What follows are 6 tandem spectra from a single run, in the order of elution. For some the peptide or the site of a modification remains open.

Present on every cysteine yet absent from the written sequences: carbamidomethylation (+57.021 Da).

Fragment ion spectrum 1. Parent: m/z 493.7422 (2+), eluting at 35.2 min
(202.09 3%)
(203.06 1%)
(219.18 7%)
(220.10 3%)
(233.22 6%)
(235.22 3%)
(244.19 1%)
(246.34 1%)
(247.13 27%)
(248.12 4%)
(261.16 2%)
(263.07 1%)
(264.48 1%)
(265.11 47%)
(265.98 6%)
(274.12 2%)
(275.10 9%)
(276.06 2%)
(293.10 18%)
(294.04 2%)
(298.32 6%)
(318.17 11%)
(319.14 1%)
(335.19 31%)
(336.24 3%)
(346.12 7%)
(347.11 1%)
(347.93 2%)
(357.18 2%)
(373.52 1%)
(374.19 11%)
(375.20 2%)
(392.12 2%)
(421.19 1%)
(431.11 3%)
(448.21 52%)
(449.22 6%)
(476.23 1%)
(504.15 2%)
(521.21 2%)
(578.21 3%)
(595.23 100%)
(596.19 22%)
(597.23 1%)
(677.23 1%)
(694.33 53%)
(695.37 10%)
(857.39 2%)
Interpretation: EYVFICR
Estimated probability: 99%
Alternatives: none
PTMs: only the fixed ones
Peak identities:
ion	m/z
y4	595.23
y5	694.33
y3	448.21
a2	265.11
y2	335.19
y4 isotope	596.19
b2	293.10
y2-NH3	318.17
b3-H2O	374.19
y5 isotope	695.37
b2-H2O	275.10
y4^2+	298.32
y3 isotope	449.22
y4-NH3	578.21
y3-NH3	431.11
y6	857.39
b3	392.12
b4-H2O	521.21
b3-H2O isotope	375.20

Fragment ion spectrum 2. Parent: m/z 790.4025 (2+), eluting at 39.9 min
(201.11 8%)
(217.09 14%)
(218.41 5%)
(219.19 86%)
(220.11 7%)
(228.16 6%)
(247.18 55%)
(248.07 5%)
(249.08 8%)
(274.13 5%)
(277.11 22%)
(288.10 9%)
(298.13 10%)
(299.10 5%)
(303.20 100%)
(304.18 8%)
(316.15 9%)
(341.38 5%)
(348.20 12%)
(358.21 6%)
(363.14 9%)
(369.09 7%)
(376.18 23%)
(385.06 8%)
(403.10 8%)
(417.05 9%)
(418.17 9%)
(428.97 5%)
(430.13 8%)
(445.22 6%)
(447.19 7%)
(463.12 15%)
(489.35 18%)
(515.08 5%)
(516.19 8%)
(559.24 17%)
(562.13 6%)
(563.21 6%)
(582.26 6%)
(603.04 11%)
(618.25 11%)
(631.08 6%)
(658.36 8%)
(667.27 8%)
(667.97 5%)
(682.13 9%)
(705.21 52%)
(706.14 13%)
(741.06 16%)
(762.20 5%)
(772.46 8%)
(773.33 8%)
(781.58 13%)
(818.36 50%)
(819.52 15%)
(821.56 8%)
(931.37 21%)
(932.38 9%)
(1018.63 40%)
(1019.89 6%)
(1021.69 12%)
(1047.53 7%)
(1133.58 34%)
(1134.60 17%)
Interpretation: VFEADSLLSEADKR
Estimated probability: 99%
Alternatives: none
PTMs: none
Peak identities:
ion	m/z
y2	303.20
a2	219.19
b2	247.18
y6	705.21
y7	818.36
y9	1018.63
y10	1133.58
b3	376.18
y8	931.37
y4	489.35
y10 isotope	1134.60
y13^2+	741.06
y7 isotope	819.52
parent-H2O^2+	781.58
y6 isotope	706.14
a3	348.20
y5	618.25
y11^2+	603.04
y8 isotope	932.38
y3	418.17
y12^2+	667.27
b4	447.19
b5	562.13
b3-H2O	358.21
b7	762.20

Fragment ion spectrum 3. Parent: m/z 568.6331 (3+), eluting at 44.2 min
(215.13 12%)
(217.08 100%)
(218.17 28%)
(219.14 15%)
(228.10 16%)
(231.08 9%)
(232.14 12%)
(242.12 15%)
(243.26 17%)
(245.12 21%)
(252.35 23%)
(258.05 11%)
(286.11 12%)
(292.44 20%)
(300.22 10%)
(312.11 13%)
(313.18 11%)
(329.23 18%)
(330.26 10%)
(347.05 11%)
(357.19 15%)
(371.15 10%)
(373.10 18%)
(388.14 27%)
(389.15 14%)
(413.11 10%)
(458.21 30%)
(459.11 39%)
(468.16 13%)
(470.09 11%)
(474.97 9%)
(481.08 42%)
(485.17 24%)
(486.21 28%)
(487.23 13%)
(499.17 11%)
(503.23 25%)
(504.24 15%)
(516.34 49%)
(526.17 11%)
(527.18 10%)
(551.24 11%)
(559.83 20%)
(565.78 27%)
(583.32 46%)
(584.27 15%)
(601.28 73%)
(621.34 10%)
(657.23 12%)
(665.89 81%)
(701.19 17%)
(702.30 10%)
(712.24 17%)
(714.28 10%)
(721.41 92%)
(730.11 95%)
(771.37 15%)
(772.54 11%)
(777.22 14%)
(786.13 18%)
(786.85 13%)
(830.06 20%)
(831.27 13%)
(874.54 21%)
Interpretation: LGGLEGGM[Oxidation]TTGMPIVVR
Estimated probability: 95%
Alternatives: none
PTMs: oxidation on M8
Peak identities:
ion	m/z
y5	583.32
y4	486.21
y3	373.10
b3	228.10
y7	771.37
b5	470.09
y6	714.28

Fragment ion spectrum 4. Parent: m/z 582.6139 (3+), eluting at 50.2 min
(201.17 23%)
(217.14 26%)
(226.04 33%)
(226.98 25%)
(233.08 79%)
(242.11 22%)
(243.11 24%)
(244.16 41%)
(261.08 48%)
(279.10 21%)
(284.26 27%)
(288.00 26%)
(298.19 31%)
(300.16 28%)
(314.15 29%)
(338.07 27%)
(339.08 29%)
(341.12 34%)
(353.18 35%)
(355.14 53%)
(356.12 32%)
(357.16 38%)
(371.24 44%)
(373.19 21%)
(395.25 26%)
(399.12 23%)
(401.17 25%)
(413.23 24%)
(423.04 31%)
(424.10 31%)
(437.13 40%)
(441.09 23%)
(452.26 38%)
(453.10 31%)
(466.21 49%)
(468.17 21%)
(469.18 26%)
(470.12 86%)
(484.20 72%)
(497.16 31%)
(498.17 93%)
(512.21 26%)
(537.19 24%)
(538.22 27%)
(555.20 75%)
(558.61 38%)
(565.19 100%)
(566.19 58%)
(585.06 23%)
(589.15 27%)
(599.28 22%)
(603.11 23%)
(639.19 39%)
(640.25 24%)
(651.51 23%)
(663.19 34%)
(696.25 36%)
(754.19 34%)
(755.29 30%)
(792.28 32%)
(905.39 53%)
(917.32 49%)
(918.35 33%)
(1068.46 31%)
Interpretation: LAEMWANGFHVEWR
Estimated probability: 65%
Alternatives: DSLTDAIIYDSDYVR (15%); something unlisted (20%)
Peak identities for the first candidate:
ion	m/z
y7^2+	466.21
y9^2+	558.61
b3	314.15
y4	589.15
y10^2+	651.51

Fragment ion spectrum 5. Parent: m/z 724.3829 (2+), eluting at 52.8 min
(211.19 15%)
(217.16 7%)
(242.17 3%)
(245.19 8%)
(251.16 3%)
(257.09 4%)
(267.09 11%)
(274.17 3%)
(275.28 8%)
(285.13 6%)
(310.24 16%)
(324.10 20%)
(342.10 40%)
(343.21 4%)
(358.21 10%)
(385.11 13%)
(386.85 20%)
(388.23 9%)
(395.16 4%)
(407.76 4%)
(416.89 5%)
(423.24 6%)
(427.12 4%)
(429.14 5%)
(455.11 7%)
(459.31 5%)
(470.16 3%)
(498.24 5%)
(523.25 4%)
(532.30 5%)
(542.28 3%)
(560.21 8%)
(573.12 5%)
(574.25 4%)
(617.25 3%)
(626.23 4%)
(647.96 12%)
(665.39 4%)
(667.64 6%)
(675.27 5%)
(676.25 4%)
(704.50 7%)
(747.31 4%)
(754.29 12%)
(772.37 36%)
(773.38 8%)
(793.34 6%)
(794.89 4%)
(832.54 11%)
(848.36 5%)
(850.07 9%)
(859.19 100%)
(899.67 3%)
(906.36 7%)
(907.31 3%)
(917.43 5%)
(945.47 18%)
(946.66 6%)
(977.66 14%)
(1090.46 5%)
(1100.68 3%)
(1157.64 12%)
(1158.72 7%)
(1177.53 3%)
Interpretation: IPFLAIEDCIEK
Estimated probability: 90%
Alternatives: none
PTMs: only the fixed ones
Peak identities:
ion	m/z
b2	211.19
y8	977.66
b3	358.21
y6-H2O^2+	388.23
y7	906.36
y6	793.34
y9	1090.46
y4-NH3	532.30
b5	542.28
y7 isotope	907.31
b8	899.67

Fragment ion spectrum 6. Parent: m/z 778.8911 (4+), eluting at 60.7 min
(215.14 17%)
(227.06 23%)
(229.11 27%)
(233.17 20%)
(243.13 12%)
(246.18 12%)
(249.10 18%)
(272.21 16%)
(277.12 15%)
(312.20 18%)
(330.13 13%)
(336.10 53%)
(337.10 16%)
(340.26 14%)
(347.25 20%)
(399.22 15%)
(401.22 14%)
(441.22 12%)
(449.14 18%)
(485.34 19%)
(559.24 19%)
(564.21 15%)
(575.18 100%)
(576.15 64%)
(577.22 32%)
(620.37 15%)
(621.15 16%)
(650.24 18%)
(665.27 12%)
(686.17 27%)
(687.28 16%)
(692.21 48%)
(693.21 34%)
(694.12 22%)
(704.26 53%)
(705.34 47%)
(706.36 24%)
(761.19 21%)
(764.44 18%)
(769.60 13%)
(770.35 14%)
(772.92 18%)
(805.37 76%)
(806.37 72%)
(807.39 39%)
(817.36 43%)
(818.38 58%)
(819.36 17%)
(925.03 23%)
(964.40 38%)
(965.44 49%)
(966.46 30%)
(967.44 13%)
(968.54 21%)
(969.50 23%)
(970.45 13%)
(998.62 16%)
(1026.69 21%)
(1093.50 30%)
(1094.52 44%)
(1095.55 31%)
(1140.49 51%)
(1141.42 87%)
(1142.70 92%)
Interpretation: AAEISKFDLVTHMIYEFPELQGIM[Oxidation]GEK
Estimated probability: 60%
Alternatives: something unlisted (40%)
Peak identities:
ion	m/z
b16^2+	925.03
y16^2+	969.50
y10^2+	559.24
y6	650.24
b3	272.21
b17^2+	998.62

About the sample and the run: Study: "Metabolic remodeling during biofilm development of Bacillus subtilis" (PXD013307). Sampled organism(s): Bacillus subtilis subsp. subtilis NCIB 3610 = ATCC 6051 = DSM 10. Recorded for this sample: strain: NCIB 3610; material: pellicle biofilm cells; time: 32 h. Digestion enzyme: trypsin. Fragmentation by HCD. The fragment scans are low resolution (about ±0.5 m/z).